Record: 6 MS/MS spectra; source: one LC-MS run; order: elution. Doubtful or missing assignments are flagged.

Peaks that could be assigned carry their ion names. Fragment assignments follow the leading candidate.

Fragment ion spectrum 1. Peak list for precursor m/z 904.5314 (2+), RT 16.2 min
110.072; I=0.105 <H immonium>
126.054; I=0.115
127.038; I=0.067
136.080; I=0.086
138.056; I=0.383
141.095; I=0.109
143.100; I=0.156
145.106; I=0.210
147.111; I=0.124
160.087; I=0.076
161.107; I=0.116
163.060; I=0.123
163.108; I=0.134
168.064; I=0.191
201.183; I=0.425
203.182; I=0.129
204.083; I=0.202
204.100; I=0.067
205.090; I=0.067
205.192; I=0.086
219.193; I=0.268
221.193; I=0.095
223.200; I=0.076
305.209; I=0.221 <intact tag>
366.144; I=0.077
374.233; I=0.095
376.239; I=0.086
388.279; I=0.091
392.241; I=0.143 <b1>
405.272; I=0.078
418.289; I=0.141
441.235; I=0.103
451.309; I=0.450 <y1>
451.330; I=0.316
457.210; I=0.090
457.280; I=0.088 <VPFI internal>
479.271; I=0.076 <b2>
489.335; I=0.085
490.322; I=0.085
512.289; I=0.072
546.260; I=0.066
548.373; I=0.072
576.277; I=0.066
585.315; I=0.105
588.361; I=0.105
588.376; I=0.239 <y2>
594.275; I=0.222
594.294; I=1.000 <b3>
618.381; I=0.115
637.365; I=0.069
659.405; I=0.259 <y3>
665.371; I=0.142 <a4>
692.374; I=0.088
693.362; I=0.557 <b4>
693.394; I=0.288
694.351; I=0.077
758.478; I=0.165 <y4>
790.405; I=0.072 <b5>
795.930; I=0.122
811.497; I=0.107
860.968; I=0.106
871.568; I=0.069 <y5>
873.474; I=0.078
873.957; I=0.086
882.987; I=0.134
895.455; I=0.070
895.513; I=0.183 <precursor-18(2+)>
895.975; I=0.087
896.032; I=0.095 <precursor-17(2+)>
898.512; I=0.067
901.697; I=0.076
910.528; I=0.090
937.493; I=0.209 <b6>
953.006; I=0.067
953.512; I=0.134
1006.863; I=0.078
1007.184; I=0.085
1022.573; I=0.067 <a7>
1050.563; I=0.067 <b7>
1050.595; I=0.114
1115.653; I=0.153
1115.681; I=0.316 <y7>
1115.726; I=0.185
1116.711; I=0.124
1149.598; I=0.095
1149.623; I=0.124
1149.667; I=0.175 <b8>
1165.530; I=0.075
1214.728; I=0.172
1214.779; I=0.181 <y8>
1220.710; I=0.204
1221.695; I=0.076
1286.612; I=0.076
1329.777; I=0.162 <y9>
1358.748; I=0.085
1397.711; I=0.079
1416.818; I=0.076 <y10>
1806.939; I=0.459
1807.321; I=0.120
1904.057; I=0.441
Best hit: (itraq8)-SSDVPFIVAHK(itraq8) [secure]
PTMs: an iTRAQ 8-plex tag on the N-terminus and an iTRAQ 8-plex tag on K11
Theoretical neutral mass: 1807.0453 Da
Backbone bonds with an ion: 10 of 10

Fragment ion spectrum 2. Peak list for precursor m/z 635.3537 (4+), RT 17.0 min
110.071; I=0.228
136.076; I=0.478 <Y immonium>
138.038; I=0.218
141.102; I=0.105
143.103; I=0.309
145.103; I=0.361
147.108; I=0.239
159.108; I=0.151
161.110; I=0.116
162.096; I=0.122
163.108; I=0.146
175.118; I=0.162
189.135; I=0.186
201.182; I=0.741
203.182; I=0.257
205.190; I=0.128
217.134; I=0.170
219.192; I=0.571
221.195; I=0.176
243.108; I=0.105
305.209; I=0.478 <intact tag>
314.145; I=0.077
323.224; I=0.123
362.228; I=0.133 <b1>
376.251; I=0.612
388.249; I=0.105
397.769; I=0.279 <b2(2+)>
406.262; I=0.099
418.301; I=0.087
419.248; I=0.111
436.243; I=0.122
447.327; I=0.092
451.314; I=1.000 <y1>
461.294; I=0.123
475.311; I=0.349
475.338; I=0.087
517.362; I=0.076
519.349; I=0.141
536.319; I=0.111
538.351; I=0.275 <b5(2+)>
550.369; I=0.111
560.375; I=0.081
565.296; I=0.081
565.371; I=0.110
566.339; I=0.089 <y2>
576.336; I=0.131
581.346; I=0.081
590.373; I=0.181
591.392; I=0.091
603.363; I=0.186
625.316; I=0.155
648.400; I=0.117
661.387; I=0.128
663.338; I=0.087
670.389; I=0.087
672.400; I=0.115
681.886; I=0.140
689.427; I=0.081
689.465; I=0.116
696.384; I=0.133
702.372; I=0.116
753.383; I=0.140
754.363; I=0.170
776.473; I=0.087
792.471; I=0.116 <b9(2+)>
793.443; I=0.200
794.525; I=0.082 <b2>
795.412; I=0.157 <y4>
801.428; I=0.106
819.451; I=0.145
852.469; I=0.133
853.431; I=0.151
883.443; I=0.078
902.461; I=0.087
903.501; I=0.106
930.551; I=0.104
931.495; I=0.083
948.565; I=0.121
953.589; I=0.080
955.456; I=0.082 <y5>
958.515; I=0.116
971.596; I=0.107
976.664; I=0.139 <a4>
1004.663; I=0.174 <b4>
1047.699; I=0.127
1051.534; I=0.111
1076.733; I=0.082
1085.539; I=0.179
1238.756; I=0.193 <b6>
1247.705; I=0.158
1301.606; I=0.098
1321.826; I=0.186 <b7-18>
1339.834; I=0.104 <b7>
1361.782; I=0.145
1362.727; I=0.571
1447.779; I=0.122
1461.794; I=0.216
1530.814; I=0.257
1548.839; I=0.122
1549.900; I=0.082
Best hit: (itraq8)-GK(itraq8)PLAYTPFC(cam)DNN(deam)K(itraq8) [probable]
PTMs: an iTRAQ 8-plex tag on the N-terminus, an iTRAQ 8-plex tag on K2, carbamidomethylation on C10, deamidation on N13 and an iTRAQ 8-plex tag on K14
Theoretical neutral mass: 2537.3716 Da
Backbone bonds with an ion: 10 of 13

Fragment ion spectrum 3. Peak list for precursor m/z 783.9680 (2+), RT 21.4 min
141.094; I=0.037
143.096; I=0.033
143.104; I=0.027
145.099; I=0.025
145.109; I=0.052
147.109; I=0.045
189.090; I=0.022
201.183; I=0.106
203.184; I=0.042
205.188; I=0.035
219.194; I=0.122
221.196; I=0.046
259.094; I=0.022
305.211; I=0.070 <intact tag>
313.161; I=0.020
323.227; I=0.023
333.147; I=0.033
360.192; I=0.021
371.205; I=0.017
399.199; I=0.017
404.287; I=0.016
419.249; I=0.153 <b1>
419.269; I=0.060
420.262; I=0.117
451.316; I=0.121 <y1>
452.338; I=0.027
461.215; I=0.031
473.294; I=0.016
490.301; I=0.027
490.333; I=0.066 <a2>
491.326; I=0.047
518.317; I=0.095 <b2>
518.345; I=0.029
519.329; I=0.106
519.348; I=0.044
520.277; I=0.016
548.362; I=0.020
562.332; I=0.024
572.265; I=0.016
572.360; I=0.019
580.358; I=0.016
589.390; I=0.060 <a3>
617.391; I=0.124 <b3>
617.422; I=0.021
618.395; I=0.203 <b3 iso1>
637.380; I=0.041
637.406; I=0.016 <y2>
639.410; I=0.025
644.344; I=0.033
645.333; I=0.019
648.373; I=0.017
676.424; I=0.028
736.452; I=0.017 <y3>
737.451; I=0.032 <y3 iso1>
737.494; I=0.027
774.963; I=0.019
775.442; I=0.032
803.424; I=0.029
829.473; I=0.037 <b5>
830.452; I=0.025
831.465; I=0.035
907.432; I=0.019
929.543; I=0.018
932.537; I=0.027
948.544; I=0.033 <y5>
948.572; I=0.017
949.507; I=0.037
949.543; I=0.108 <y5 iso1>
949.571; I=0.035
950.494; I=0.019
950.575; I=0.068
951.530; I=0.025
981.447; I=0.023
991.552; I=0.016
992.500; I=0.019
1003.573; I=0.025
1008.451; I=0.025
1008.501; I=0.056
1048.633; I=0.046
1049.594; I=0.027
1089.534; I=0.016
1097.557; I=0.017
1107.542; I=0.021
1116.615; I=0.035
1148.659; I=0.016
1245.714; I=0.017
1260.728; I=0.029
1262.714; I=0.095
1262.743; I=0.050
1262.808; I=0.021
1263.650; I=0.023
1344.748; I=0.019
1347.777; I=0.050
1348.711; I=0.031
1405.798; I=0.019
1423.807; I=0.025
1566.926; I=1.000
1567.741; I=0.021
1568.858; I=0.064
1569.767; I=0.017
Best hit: (itraq8)-NVVPDVWK(itraq8) at M+2 [uncertain]

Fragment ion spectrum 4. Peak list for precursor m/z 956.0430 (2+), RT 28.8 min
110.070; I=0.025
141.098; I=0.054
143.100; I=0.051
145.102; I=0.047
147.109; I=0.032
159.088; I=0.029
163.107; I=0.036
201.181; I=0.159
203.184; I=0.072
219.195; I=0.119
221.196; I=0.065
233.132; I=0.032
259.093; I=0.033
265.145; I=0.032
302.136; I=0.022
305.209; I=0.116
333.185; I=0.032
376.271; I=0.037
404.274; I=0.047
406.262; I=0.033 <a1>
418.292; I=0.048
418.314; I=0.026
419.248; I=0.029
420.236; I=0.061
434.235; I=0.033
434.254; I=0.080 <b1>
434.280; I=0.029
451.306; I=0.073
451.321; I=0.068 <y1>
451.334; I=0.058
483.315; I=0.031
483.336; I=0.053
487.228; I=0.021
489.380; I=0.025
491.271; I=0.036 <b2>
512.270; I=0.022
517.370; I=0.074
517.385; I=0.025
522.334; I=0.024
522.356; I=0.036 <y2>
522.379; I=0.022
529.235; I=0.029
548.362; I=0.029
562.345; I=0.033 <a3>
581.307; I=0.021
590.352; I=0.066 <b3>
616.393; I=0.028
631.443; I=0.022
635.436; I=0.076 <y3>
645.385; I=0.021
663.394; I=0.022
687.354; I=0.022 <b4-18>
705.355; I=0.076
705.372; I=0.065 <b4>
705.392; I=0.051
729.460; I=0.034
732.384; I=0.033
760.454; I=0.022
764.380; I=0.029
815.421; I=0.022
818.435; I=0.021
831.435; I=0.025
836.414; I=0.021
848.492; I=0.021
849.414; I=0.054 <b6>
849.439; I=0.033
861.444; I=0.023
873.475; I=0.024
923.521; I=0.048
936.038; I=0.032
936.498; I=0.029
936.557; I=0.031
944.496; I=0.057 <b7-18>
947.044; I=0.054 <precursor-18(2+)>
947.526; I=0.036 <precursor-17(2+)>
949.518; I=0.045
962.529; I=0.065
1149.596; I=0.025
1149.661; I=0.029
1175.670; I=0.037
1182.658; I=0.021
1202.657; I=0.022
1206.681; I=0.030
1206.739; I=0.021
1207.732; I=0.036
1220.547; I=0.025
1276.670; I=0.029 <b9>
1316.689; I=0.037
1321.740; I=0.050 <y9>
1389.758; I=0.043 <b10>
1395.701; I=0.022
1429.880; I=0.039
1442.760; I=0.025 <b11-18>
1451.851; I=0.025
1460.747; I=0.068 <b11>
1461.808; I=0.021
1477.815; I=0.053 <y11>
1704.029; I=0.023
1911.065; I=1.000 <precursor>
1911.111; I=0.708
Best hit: (itraq8)-Q(deam)GVDGSIWQLAK(itraq8) [secure]
PTMs: an iTRAQ 8-plex tag on the N-terminus, deamidation on Q1 and an iTRAQ 8-plex tag on K12
Theoretical neutral mass: 1910.0723 Da
Backbone bonds with an ion: 8 of 11

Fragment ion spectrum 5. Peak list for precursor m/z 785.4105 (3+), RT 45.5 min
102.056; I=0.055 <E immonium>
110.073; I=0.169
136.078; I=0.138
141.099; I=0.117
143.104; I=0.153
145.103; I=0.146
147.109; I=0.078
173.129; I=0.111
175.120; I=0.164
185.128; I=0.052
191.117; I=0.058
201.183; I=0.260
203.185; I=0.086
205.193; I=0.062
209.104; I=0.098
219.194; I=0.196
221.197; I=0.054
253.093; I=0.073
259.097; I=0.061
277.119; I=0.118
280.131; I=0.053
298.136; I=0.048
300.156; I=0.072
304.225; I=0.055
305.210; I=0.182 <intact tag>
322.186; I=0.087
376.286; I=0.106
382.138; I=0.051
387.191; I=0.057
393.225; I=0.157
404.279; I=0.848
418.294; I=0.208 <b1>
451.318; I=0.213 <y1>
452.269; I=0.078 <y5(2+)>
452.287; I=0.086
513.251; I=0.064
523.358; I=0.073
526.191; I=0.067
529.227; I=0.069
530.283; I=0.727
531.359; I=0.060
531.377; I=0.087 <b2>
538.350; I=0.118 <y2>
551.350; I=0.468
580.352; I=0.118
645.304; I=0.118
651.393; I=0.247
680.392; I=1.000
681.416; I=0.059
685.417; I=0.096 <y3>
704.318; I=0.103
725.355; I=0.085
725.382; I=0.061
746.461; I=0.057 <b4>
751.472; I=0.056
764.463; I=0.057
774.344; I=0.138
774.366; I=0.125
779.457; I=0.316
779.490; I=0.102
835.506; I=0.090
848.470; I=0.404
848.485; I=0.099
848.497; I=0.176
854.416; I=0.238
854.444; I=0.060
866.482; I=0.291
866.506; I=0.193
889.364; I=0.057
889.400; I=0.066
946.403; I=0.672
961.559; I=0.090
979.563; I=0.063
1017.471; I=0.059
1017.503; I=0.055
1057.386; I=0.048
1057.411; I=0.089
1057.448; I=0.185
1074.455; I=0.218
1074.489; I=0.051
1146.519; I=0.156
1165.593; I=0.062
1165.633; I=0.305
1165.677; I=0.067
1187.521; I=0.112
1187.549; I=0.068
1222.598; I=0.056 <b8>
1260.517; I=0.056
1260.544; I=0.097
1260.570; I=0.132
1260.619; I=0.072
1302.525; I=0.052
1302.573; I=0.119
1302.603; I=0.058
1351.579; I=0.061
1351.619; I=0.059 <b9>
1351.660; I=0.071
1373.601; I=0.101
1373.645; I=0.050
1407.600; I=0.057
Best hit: (itraq8)-ILTNMDDDEVFAFSK(itraq8) at M+1 [probable]
PTMs: an iTRAQ 8-plex tag on the N-terminus and an iTRAQ 8-plex tag on K15
Theoretical neutral mass: 2352.2133 Da
Backbone bonds with an ion: 9 of 14

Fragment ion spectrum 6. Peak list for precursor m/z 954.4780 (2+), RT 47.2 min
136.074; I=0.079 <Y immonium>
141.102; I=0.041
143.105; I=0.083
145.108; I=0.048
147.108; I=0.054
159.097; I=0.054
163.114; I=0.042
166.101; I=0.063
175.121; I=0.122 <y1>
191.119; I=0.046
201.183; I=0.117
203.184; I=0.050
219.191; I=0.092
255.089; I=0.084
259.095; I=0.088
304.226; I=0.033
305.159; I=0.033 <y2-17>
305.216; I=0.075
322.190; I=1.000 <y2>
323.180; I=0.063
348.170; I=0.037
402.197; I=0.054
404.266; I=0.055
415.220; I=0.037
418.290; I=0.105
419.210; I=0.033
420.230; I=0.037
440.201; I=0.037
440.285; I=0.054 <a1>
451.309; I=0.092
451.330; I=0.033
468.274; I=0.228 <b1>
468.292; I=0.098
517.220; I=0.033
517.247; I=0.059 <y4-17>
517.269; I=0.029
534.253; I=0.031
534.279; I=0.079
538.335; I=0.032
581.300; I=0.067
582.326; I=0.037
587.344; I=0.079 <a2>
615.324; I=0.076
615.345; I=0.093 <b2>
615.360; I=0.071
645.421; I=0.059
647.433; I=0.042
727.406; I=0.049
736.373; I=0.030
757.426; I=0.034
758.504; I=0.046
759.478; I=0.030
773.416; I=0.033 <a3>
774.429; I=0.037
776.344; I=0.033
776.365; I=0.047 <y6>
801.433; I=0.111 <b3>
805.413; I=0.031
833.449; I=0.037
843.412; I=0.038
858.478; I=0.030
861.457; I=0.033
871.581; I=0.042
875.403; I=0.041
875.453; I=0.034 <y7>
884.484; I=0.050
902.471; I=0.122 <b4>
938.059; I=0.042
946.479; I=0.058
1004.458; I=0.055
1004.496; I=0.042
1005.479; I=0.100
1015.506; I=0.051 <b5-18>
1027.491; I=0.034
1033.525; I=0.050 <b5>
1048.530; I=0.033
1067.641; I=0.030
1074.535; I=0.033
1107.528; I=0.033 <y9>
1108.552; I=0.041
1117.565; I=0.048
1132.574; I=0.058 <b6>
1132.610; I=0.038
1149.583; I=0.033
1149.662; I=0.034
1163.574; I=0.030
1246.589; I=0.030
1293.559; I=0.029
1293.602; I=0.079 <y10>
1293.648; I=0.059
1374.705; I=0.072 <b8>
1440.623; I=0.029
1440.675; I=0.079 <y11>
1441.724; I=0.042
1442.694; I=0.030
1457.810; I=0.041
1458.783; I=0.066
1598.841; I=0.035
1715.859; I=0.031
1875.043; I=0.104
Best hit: (itraq8)-YFWTMVNQPN(deam)FR [secure]
PTMs: an iTRAQ 8-plex tag on the N-terminus and deamidation on N10
Theoretical neutral mass: 1906.9343 Da
Backbone bonds with an ion: 9 of 11

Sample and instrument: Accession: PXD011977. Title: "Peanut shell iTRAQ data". In terms of species, the sample is from Arachis hypogaea. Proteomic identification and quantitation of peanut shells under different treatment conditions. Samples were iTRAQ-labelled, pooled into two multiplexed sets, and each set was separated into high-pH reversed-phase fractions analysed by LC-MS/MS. Digested with trypsin. The instrument was TripleTOF 5600.